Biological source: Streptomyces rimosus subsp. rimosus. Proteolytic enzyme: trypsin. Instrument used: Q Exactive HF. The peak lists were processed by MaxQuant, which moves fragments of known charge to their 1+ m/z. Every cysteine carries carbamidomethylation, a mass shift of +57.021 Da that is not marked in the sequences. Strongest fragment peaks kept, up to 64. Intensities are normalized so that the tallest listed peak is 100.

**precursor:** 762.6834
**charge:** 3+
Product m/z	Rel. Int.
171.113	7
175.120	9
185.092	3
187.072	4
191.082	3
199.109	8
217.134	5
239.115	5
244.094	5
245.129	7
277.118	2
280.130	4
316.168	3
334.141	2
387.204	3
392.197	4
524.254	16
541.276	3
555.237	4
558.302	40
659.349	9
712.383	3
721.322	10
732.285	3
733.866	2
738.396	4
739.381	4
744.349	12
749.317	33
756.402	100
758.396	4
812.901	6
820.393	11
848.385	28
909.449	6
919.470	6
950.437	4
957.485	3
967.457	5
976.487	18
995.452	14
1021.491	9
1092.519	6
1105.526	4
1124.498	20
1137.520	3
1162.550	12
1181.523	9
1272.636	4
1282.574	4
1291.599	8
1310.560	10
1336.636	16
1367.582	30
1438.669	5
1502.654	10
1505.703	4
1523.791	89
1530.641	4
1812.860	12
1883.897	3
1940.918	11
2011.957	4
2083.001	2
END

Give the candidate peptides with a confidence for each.
CGSHLGHVFEGEGYPTPTGQR [confident]

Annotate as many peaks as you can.
int(LG) = 171.11 | y1 = 175.12 | int(EG) = 187.07 | int(PT) = 199.11 | int(GEG) = 244.09 | int(FE) = 277.12 | int(FEG) = 334.14 | y5-NH3 = 541.28 | b5 = 555.24 | y5 = 558.30 | y6 = 659.35 | a7 = 721.32 | y7-H2O = 738.40 | y7-NH3 = 739.38 | b7 = 749.32 | y7 = 756.40 | a8 = 820.39 | b8 = 848.39 | y8 = 919.47 | a9 = 967.46 | y9 = 976.49 | b9 = 995.45 | y10 = 1105.53 | b10 = 1124.50 | y11 = 1162.55 | b11 = 1181.52 | a12 = 1282.57 | y12 = 1291.60 | b12 = 1310.56 | b13 = 1367.58 | y13 = 1438.67 | a14 = 1502.65 | b14 = 1530.64

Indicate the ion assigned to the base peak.
What appears at m/z 756.402 is y7, namely the last 7 residues (PTPTGQR), charge 1+.